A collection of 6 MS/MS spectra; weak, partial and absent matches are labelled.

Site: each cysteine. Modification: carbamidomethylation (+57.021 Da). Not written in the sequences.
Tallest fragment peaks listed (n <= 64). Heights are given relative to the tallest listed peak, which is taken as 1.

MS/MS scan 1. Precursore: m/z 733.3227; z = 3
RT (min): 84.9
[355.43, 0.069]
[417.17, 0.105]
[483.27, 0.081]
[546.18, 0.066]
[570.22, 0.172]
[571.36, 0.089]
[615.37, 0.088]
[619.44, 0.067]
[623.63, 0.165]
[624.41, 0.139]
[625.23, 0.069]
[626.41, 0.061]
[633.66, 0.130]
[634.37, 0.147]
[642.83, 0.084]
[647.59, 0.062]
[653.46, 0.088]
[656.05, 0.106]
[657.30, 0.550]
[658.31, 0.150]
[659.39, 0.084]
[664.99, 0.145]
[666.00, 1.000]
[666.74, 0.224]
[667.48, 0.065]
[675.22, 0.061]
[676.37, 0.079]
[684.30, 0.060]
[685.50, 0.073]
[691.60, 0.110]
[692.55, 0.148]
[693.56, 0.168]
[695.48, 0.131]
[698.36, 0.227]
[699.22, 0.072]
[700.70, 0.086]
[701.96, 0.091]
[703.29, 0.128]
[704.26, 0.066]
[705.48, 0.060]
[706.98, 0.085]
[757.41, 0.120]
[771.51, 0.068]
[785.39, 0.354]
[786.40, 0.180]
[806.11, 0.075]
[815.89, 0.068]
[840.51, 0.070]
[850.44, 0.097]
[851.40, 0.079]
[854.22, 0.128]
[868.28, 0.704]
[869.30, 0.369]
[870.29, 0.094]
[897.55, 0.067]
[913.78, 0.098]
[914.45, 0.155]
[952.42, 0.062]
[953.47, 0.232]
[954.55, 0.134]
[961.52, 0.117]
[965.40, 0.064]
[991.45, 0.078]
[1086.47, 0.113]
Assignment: YDHGTFFPM[+15.9949]GDEGASSQIGR[+10.0083], 0.90
Mods: oxidation on M9 and a heavy SILAC label on R20
Calculated mass: 2196.9410 Da
Protein match: Protein deacetylase HDAC6 (HDAC6, Q9UBN7)
Annotated peaks:
[355.43, 0.069] (?)
[417.17, 0.105] (?)
[483.27, 0.081] (y4)
[546.18, 0.066] (a5)
[570.22, 0.172] (y5)
[571.36, 0.089] (?)
[615.37, 0.088] (?)
[619.44, 0.067] (?)
[623.63, 0.165] (?)
[624.41, 0.139] (?)
[625.23, 0.069] (?)
[626.41, 0.061] (?)
[633.66, 0.130] (b11-H2O(2+))
[634.37, 0.147] (?)
[642.83, 0.084] (b11(2+))
[647.59, 0.062] (?)
[653.46, 0.088] (?)
[656.05, 0.106] (?)
[657.30, 0.550] (y6)
[658.31, 0.150] (y6 isotope)
[659.39, 0.084] (?)
[664.99, 0.145] (?)
[666.00, 1.000] (y13(2+))
[666.74, 0.224] (?)
[667.48, 0.065] (?)
[675.22, 0.061] (?)
[676.37, 0.079] (?)
[684.30, 0.060] (?)
[685.50, 0.073] (?)
[691.60, 0.110] (?)
[692.55, 0.148] (?)
[693.56, 0.168] (?)
[695.48, 0.131] (?)
[698.36, 0.227] (b12-H2O(2+))
[699.22, 0.072] (?)
[700.70, 0.086] (?)
[701.96, 0.091] (?)
[703.29, 0.128] (b6-H2O)
[704.26, 0.066] (b6-H2O isotope)
[705.48, 0.060] (?)
[706.98, 0.085] (?)
[757.41, 0.120] (?)
[771.51, 0.068] (?)
[785.39, 0.354] (y8)
[786.40, 0.180] (y8 isotope)
[806.11, 0.075] (?)
[815.89, 0.068] (?)
[840.51, 0.070] (?)
[850.44, 0.097] (?)
[851.40, 0.079] (?)
[854.22, 0.128] (?)
[868.28, 0.704] (b7)
[869.30, 0.369] (b7 isotope)
[870.29, 0.094] (?)
[897.55, 0.067] (?)
[913.78, 0.098] (?)
[914.45, 0.155] (y9)
[952.42, 0.062] (?)
[953.47, 0.232] (?)
[954.55, 0.134] (?)
[961.52, 0.117] (?)
[965.40, 0.064] (b8)
[991.45, 0.078] (?)
[1086.47, 0.113] (y11)

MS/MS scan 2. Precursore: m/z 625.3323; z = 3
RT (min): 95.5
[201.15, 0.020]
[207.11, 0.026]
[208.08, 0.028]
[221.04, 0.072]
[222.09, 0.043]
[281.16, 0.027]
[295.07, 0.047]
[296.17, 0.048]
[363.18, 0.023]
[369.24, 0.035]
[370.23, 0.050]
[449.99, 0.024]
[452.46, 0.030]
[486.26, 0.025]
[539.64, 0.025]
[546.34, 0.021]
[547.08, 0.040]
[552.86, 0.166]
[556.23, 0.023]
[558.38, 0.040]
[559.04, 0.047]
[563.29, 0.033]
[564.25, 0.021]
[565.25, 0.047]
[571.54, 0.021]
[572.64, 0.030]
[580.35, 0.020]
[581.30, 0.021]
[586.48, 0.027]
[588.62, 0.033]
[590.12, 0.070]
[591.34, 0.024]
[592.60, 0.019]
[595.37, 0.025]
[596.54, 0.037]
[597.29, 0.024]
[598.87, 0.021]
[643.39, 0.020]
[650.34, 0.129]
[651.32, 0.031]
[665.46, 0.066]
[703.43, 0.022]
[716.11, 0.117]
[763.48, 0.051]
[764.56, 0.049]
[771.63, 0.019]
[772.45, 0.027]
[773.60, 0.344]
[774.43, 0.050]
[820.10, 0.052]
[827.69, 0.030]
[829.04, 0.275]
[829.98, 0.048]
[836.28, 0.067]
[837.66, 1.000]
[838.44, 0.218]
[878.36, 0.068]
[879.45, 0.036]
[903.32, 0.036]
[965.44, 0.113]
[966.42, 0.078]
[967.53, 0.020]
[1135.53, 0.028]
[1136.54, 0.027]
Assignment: SLQDTAELLSLENHPAK[+8.0142], 0.85
Mods: a heavy SILAC label on K17
Calculated mass: 1872.9673 Da
Protein match: Microtubule-actin cross-linking factor 1, isoforms 1/2/3/4/5 (MACF1, Q9UPN3)
Annotated peaks:
[201.15, 0.020] (b2)
[207.11, 0.026] (?)
[208.08, 0.028] (?)
[221.04, 0.072] (?)
[222.09, 0.043] (?)
[281.16, 0.027] (?)
[295.07, 0.047] (?)
[296.17, 0.048] (?)
[363.18, 0.023] (?)
[369.24, 0.035] (?)
[370.23, 0.050] (?)
[449.99, 0.024] (?)
[452.46, 0.030] (y8(2+))
[486.26, 0.025] (b9(2+))
[539.64, 0.025] (?)
[546.34, 0.021] (?)
[547.08, 0.040] (?)
[552.86, 0.166] (y15-H2O(3+))
[556.23, 0.023] (?)
[558.38, 0.040] (?)
[559.04, 0.047] (?)
[563.29, 0.033] (?)
[564.25, 0.021] (?)
[565.25, 0.047] (?)
[571.54, 0.021] (?)
[572.64, 0.030] (?)
[580.35, 0.020] (?)
[581.30, 0.021] (?)
[586.48, 0.027] (?)
[588.62, 0.033] (?)
[590.12, 0.070] (?)
[591.34, 0.024] (?)
[592.60, 0.019] (?)
[595.37, 0.025] (?)
[596.54, 0.037] (?)
[597.29, 0.024] (?)
[598.87, 0.021] (?)
[643.39, 0.020] (?)
[650.34, 0.129] (?)
[651.32, 0.031] (?)
[665.46, 0.066] (y12(2+))
[703.43, 0.022] (y6)
[716.11, 0.117] (y13(2+))
[763.48, 0.051] (?)
[764.56, 0.049] (?)
[771.63, 0.019] (?)
[772.45, 0.027] (?)
[773.60, 0.344] (y14(2+))
[774.43, 0.050] (?)
[820.10, 0.052] (?)
[827.69, 0.030] (?)
[829.04, 0.275] (?)
[829.98, 0.048] (?)
[836.28, 0.067] (?)
[837.66, 1.000] (y15(2+))
[838.44, 0.218] (?)
[878.36, 0.068] (?)
[879.45, 0.036] (?)
[903.32, 0.036] (?)
[965.44, 0.113] (?)
[966.42, 0.078] (?)
[967.53, 0.020] (?)
[1135.53, 0.028] (?)
[1136.54, 0.027] (?)

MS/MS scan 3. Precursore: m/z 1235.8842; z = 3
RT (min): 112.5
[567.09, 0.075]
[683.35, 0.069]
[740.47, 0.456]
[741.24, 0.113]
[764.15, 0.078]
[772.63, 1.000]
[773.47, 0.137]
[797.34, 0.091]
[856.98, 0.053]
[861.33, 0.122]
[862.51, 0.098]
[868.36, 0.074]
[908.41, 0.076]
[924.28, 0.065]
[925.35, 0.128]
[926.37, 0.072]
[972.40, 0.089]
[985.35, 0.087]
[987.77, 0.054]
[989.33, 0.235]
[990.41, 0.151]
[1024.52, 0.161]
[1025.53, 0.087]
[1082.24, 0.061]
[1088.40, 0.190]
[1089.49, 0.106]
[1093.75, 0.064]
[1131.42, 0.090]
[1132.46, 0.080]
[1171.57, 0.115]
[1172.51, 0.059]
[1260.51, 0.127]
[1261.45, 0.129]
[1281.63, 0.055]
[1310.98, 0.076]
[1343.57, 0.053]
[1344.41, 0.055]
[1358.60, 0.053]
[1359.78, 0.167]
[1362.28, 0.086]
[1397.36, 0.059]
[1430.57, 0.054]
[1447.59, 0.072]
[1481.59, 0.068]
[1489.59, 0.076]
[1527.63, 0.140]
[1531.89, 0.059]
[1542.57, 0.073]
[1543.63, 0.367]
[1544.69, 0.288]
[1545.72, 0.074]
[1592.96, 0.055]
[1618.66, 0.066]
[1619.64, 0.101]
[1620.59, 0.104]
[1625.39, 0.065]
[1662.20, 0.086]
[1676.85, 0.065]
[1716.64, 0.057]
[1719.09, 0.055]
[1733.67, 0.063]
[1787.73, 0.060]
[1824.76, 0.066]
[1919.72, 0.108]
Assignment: GGYYYYHNLETQEGGWDEPPNFVQNSM[+15.9949]QLSR[+10.0083], 0.90
Mods: oxidation on M27 and a heavy SILAC label on R31
Calculated mass: 3704.6142 Da
Protein match: Ras GTPase-activating-like protein IQGAP1 (IQGAP1, P46940)
Annotated peaks:
[567.09, 0.075] (?)
[683.35, 0.069] (?)
[740.47, 0.456] (?)
[741.24, 0.113] (?)
[764.15, 0.078] (?)
[772.63, 1.000] (y13(2+))
[773.47, 0.137] (?)
[797.34, 0.091] (?)
[856.98, 0.053] (?)
[861.33, 0.122] (y7)
[862.51, 0.098] (?)
[868.36, 0.074] (?)
[908.41, 0.076] (?)
[924.28, 0.065] (?)
[925.35, 0.128] (?)
[926.37, 0.072] (?)
[972.40, 0.089] (y8-NH3)
[985.35, 0.087] (?)
[987.77, 0.054] (?)
[989.33, 0.235] (y8)
[990.41, 0.151] (y8 isotope)
[1024.52, 0.161] (?)
[1025.53, 0.087] (?)
[1082.24, 0.061] (?)
[1088.40, 0.190] (y9)
[1089.49, 0.106] (y9 isotope)
[1093.75, 0.064] (?)
[1131.42, 0.090] (b9)
[1132.46, 0.080] (b9 isotope)
[1171.57, 0.115] (?)
[1172.51, 0.059] (?)
[1260.51, 0.127] (b10)
[1261.45, 0.129] (?)
[1281.63, 0.055] (?)
[1310.98, 0.076] (?)
[1343.57, 0.053] (b11-H2O)
[1344.41, 0.055] (?)
[1358.60, 0.053] (?)
[1359.78, 0.167] (?)
[1362.28, 0.086] (?)
[1397.36, 0.059] (?)
[1430.57, 0.054] (?)
[1447.59, 0.072] (?)
[1481.59, 0.068] (?)
[1489.59, 0.076] (b12)
[1527.63, 0.140] (?)
[1531.89, 0.059] (?)
[1542.57, 0.073] (y26-H2O(2+))
[1543.63, 0.367] (y13)
[1544.69, 0.288] (y13 isotope)
[1545.72, 0.074] (?)
[1592.96, 0.055] (?)
[1618.66, 0.066] (b13)
[1619.64, 0.101] (?)
[1620.59, 0.104] (?)
[1625.39, 0.065] (?)
[1662.20, 0.086] (?)
[1676.85, 0.065] (?)
[1716.64, 0.057] (?)
[1719.09, 0.055] (?)
[1733.67, 0.063] (?)
[1787.73, 0.060] (y15)
[1824.76, 0.066] (y30(2+))
[1919.72, 0.108] (?)

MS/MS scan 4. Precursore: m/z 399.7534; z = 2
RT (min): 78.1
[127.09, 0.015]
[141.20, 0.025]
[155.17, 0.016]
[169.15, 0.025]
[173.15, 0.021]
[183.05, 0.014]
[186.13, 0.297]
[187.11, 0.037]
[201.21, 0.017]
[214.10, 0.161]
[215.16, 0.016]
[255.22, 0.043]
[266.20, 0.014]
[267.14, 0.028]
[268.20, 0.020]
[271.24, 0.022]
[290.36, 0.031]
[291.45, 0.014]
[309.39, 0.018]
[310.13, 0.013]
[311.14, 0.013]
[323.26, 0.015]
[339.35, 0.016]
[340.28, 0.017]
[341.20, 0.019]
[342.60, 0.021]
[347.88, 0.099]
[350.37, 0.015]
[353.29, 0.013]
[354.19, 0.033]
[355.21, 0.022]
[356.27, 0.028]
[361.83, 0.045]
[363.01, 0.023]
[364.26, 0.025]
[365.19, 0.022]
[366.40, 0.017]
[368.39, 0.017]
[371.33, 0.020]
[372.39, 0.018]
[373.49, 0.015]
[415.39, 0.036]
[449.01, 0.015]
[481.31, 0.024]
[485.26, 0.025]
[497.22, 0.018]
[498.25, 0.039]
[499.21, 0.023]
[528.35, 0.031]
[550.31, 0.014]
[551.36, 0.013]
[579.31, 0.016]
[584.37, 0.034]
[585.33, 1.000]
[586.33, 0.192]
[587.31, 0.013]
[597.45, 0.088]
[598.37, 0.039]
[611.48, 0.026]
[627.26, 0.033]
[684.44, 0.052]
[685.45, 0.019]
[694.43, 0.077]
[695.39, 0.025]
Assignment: NVGIFLK[+8.0142], 0.99
Mods: a heavy SILAC label on K7
Calculated mass: 797.4891 Da
Protein match: FACT complex subunit SPT16 (SUPT16H, Q9Y5B9)
Annotated peaks:
[127.09, 0.015] (?)
[141.20, 0.025] (?)
[155.17, 0.016] (?)
[169.15, 0.025] (?)
[173.15, 0.021] (?)
[183.05, 0.014] (?)
[186.13, 0.297] (a2)
[187.11, 0.037] (?)
[201.21, 0.017] (?)
[214.10, 0.161] (b2)
[215.16, 0.016] (?)
[255.22, 0.043] (?)
[266.20, 0.014] (?)
[267.14, 0.028] (?)
[268.20, 0.020] (y2)
[271.24, 0.022] (b3)
[290.36, 0.031] (?)
[291.45, 0.014] (?)
[309.39, 0.018] (?)
[310.13, 0.013] (?)
[311.14, 0.013] (?)
[323.26, 0.015] (?)
[339.35, 0.016] (?)
[340.28, 0.017] (?)
[341.20, 0.019] (?)
[342.60, 0.021] (?)
[347.88, 0.099] (?)
[350.37, 0.015] (?)
[353.29, 0.013] (?)
[354.19, 0.033] (?)
[355.21, 0.022] (?)
[356.27, 0.028] (?)
[361.83, 0.045] (?)
[363.01, 0.023] (?)
[364.26, 0.025] (?)
[365.19, 0.022] (?)
[366.40, 0.017] (?)
[368.39, 0.017] (?)
[371.33, 0.020] (?)
[372.39, 0.018] (?)
[373.49, 0.015] (?)
[415.39, 0.036] (y3)
[449.01, 0.015] (?)
[481.31, 0.024] (?)
[485.26, 0.025] (?)
[497.22, 0.018] (?)
[498.25, 0.039] (?)
[499.21, 0.023] (?)
[528.35, 0.031] (y4)
[550.31, 0.014] (?)
[551.36, 0.013] (?)
[579.31, 0.016] (?)
[584.37, 0.034] (?)
[585.33, 1.000] (y5)
[586.33, 0.192] (y5 isotope)
[587.31, 0.013] (?)
[597.45, 0.088] (?)
[598.37, 0.039] (?)
[611.48, 0.026] (?)
[627.26, 0.033] (b6-NH3)
[684.44, 0.052] (y6)
[685.45, 0.019] (y6 isotope)
[694.43, 0.077] (?)
[695.39, 0.025] (?)

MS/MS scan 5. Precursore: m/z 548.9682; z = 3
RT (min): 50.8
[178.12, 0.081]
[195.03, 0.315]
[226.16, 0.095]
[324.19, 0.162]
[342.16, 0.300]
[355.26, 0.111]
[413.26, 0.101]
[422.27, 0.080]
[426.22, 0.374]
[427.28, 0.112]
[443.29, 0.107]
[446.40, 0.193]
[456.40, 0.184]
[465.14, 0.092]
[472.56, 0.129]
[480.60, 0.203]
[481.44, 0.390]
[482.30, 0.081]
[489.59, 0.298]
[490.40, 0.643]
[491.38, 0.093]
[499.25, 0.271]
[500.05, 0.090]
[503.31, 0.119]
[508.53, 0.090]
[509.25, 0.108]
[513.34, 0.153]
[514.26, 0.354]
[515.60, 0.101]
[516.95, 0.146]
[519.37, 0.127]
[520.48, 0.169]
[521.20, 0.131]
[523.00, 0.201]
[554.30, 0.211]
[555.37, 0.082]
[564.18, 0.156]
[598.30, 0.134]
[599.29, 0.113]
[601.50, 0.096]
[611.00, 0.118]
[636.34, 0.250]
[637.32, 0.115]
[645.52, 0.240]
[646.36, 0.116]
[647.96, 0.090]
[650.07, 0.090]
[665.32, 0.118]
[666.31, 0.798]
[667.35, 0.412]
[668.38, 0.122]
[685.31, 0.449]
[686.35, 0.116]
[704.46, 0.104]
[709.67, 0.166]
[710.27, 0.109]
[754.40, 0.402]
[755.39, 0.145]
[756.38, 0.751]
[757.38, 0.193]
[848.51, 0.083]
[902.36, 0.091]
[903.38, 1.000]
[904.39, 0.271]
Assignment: LR[+10.0083]QEEPQSLQAAVR[+10.0083], 0.45
Annotated peaks:
[178.12, 0.081] (y3(2+))
[195.03, 0.315] (?)
[226.16, 0.095] (?)
[324.19, 0.162] (?)
[342.16, 0.300] (?)
[355.26, 0.111] (y3)
[413.26, 0.101] (?)
[422.27, 0.080] (?)
[426.22, 0.374] (y4)
[427.28, 0.112] (y4 isotope)
[443.29, 0.107] (?)
[446.40, 0.193] (b7(2+))
[456.40, 0.184] (?)
[465.14, 0.092] (?)
[472.56, 0.129] (?)
[480.60, 0.203] (?)
[481.44, 0.390] (?)
[482.30, 0.081] (?)
[489.59, 0.298] (?)
[490.40, 0.643] (y9(2+))
[491.38, 0.093] (?)
[499.25, 0.271] (?)
[500.05, 0.090] (?)
[503.31, 0.119] (?)
[508.53, 0.090] (?)
[509.25, 0.108] (a4)
[513.34, 0.153] (?)
[514.26, 0.354] (?)
[515.60, 0.101] (?)
[516.95, 0.146] (?)
[519.37, 0.127] (?)
[520.48, 0.169] (?)
[521.20, 0.131] (?)
[523.00, 0.201] (?)
[554.30, 0.211] (y5)
[555.37, 0.082] (y5 isotope)
[564.18, 0.156] (?)
[598.30, 0.134] (?)
[599.29, 0.113] (?)
[601.50, 0.096] (?)
[611.00, 0.118] (?)
[636.34, 0.250] (?)
[637.32, 0.115] (?)
[645.52, 0.240] (?)
[646.36, 0.116] (?)
[647.96, 0.090] (?)
[650.07, 0.090] (?)
[665.32, 0.118] (?)
[666.31, 0.798] (b5)
[667.35, 0.412] (y6)
[668.38, 0.122] (y6 isotope)
[685.31, 0.449] (?)
[686.35, 0.116] (?)
[704.46, 0.104] (?)
[709.67, 0.166] (?)
[710.27, 0.109] (?)
[754.40, 0.402] (y7)
[755.39, 0.145] (y7 isotope)
[756.38, 0.751] (?)
[757.38, 0.193] (?)
[848.51, 0.083] (?)
[902.36, 0.091] (?)
[903.38, 1.000] (?)
[904.39, 0.271] (?)

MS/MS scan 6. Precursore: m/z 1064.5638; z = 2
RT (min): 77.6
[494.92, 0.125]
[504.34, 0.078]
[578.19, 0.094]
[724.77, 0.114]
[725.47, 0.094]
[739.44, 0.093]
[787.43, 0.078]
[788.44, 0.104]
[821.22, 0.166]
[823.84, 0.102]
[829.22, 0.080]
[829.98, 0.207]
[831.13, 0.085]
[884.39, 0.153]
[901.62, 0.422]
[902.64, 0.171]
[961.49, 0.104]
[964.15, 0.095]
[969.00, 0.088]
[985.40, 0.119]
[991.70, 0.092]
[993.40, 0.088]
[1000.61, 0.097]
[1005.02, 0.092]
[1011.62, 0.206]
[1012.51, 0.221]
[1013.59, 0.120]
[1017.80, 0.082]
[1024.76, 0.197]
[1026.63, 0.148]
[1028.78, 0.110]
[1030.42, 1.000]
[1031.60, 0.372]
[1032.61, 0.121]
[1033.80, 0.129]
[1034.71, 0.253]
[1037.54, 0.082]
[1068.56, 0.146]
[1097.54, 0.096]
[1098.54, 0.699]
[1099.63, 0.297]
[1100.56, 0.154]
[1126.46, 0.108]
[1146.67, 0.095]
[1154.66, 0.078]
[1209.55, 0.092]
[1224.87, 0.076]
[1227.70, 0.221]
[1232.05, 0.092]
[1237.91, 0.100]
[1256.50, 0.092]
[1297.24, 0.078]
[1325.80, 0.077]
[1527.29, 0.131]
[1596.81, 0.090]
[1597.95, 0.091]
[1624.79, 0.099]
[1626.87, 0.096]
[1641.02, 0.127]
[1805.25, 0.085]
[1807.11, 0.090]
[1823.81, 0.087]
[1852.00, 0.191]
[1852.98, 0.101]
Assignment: ASPNTPPGR[+6.0201]VDENGPELLPR[+6.0201], 0.90
Mods: a heavy SILAC label on R9 and a heavy SILAC label on R20
Calculated mass: 2127.1111 Da
Protein match: Stalled ribosome sensor GCN1 (GCN1, Q92616)
Annotated peaks:
[494.92, 0.125] (?)
[504.34, 0.078] (y4)
[578.19, 0.094] (?)
[724.77, 0.114] (?)
[725.47, 0.094] (?)
[739.44, 0.093] (?)
[787.43, 0.078] (y7)
[788.44, 0.104] (?)
[821.22, 0.166] (?)
[823.84, 0.102] (?)
[829.22, 0.080] (?)
[829.98, 0.207] (?)
[831.13, 0.085] (?)
[884.39, 0.153] (b9)
[901.62, 0.422] (y8)
[902.64, 0.171] (y8 isotope)
[961.49, 0.104] (?)
[964.15, 0.095] (?)
[969.00, 0.088] (?)
[985.40, 0.119] (?)
[991.70, 0.092] (?)
[993.40, 0.088] (?)
[1000.61, 0.097] (?)
[1005.02, 0.092] (?)
[1011.62, 0.206] (?)
[1012.51, 0.221] (y9-H2O)
[1013.59, 0.120] (y9-H2O isotope)
[1017.80, 0.082] (?)
[1024.76, 0.197] (?)
[1026.63, 0.148] (?)
[1028.78, 0.110] (?)
[1030.42, 1.000] (y9)
[1031.60, 0.372] (y9 isotope)
[1032.61, 0.121] (?)
[1033.80, 0.129] (?)
[1034.71, 0.253] (?)
[1037.54, 0.082] (?)
[1068.56, 0.146] (?)
[1097.54, 0.096] (?)
[1098.54, 0.699] (b11)
[1099.63, 0.297] (b11 isotope)
[1100.56, 0.154] (?)
[1126.46, 0.108] (?)
[1146.67, 0.095] (?)
[1154.66, 0.078] (?)
[1209.55, 0.092] (b12-H2O)
[1224.87, 0.076] (?)
[1227.70, 0.221] (b12 or y11-NH3)
[1232.05, 0.092] (?)
[1237.91, 0.100] (?)
[1256.50, 0.092] (?)
[1297.24, 0.078] (?)
[1325.80, 0.077] (?)
[1527.29, 0.131] (?)
[1596.81, 0.090] (?)
[1597.95, 0.091] (?)
[1624.79, 0.099] (b16)
[1626.87, 0.096] (?)
[1641.02, 0.127] (?)
[1805.25, 0.085] (?)
[1807.11, 0.090] (?)
[1823.81, 0.087] (?)
[1852.00, 0.191] (?)
[1852.98, 0.101] (?)

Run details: The biological source of the sample is Homo sapiens. Recorded for this sample: strain: RPE-1; material: cell lysate; extract: GFP nanotrap immunoprecipitation; silac channels: GFP (light), GFP-SNX3 (medium), GFP-SNX12 (heavy). Enzyme used for proteolysis: trypsin. Acquisition details: instrument LTQ Orbitrap Velos, fragmentation CID. Fragment m/z values are accurate only to about 0.5.